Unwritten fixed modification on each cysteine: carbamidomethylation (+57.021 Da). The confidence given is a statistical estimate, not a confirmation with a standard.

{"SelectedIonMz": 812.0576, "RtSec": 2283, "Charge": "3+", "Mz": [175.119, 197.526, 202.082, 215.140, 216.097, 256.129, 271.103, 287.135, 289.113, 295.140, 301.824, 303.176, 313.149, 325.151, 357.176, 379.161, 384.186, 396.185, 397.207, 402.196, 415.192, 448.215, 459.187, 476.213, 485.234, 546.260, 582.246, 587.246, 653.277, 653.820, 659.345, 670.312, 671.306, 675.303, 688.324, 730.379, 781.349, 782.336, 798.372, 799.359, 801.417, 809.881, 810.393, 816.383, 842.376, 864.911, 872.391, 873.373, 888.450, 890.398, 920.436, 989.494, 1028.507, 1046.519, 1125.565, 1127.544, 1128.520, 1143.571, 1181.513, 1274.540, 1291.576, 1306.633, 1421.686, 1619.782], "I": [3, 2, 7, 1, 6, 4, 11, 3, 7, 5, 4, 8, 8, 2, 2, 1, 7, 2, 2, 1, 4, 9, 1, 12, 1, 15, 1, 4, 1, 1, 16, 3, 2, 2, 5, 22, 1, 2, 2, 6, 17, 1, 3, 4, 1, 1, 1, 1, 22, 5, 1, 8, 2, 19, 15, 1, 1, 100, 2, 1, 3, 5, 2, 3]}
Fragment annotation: 175.119 [y1], 303.176 [y2], 546.260 [y4], 659.345 [y5], 730.379 [y6], 801.417 [y7], 888.450 [y8], 989.494 [y9], 1046.519 [y10], 1143.571 [y11], 1306.633 [y12], 653.820 [y12 2+], 202.082 [b2], 289.113 [b3], 402.196 [b4], 688.324 [b7], 816.383 [b8], 1128.520 [b11], 1291.576 [b12], 415.192 [y3-NH3], 1028.507 [y10-H2O], 1125.565 [y11-H2O], 864.911 [y16-H2O 2+], 271.103 [b3-H2O], 384.186 [b4-H2O], 670.312 [b7-H2O], 798.372 [b8-H2O], 799.359 [b8-NH3], 216.097 [internal-SQ], 256.129 [internal-PGT], 287.135 [internal-SQA], 295.140 [internal-PTN-H2O], 313.149 [internal-PTN], 357.176 [internal-INE], 379.161 [internal-TNY], 476.213 [internal-PTNY], 485.234 [internal-INEQ]
ID: SNSISQAQPTNYPGTSAAINEQR
Chance of being right: 99%
Lower-ranked matches: none in contention
Modifications: none
Error: -0.4 ppm
Matched intensity: 85%
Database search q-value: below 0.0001
Protein match: Uncharacterized protein (SMACR_05947, A0A8S8ZUK8)
Residues: 37-59
Observed mass: 2433.151 Da
Order not shown by the fragments: S1-N2, S5-A7, P9-N11, N20-E21

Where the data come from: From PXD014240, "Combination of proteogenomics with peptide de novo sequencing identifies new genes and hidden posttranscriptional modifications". organism=Sordaria macrospora. Sample details: strain: R19027 (wild type); genotype: wild type; genome: PRJNA391581; material: mycelium; time: 7 days; medium: BMM liquid medium; method: trypsin digestion, pH 8. Digestion: trypsin.